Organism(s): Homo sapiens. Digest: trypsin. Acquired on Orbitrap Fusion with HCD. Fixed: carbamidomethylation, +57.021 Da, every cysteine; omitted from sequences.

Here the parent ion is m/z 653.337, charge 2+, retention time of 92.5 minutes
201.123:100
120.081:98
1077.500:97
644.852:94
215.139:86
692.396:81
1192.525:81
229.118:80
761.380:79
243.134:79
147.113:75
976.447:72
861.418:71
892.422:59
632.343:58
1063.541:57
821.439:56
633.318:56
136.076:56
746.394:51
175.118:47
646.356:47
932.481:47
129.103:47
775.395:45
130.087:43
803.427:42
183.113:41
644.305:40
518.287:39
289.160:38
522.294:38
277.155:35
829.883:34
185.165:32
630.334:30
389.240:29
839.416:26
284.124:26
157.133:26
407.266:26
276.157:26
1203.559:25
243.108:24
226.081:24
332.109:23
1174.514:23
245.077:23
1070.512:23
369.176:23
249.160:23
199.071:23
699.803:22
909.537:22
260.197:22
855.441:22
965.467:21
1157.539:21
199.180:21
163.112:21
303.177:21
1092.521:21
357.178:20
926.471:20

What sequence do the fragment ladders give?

For precursor m/z 653.337 and charge 2+: neutral mass 1304.659 Da.

y ions read from the C-terminal end; the starting point is water plus a proton (19.018):
y1 147.113: +128.095 = K
y2 260.197: +113.084 = L/I
y3 407.266: +147.069 = F
y4 522.294: +115.028 = D
y6 692.396: +170.102 = a gap consistent with A + V, or G + L/I
y7 821.439: +129.043 = E
y9 1063.541: +242.102 = a gap consistent with N + Q
Final y -> MH+: 242.13 = a gap consistent with E + L/I, or K + N

The b ions, taken from the N-terminus, build up from a proton (1.007):
b2 243.134: +242.127 = a gap consistent with E + L/I, or K + N
b3 357.178: +114.044 = N

Across the two ladders, b 357.178 to the complement of y 821.439: 128.06 = Q

So far the sequence reads <242.127>NQE<170.102>DFLK, with masses in place of the unread parts. L is written for L/I.

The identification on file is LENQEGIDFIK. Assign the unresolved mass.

242.127 Da is LE, whose residues add up to 242.127.
170.102 Da is GI, whose residues add up to 170.106.
Calculated mass 1304.661 Da; observed 1304.659 Da.

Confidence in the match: high
Interpreted peaks:
Imm-F: 120.081
a2: 215.139
y6: 692.396
b2: 243.134
y1: 147.113
y9: 1063.541
y7: 821.439
y8-17: 932.481
y1-18: 129.103
y1-17: 130.087
y7-18: 803.427
y4: 522.294
y3: 407.266
y2: 260.197
b3: 357.178
Apparently also in the isolation window: LDTDDLDEIEK/2 at m/z 653.31, with b2 229.118, y2 276.157, y3 389.240, y6 746.394, y7 861.418, y8 976.447, y9 1077.500, y10 1192.525